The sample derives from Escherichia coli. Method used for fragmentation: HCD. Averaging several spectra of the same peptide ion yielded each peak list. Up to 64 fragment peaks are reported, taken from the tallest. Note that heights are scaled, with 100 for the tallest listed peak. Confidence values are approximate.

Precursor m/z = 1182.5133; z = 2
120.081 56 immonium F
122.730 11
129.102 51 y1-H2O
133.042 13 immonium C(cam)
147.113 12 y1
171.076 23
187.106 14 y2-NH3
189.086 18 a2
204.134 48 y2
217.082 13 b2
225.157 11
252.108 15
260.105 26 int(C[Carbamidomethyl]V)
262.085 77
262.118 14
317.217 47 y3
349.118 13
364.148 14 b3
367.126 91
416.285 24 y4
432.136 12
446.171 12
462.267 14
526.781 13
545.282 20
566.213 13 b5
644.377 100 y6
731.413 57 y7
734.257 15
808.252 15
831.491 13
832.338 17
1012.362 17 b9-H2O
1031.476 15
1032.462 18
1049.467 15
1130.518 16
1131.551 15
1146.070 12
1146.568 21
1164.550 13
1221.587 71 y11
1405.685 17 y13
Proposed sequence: TDFN[Deamidated]SDDYAIAC[Carbamidomethyl]C[Carbamidomethyl]VSPMVIGK (0.99)
Mods: deamidation on N4, carbamidomethylation on C12 and carbamidomethylation on C13
Protein match: PFL-like enzyme TdcE (tdcE, P42632)
Species: Escherichia coli
Stretches of unproven order: T1-D2, N4-S5, D6-Y8, A9-I10, A11-V14, P16-M17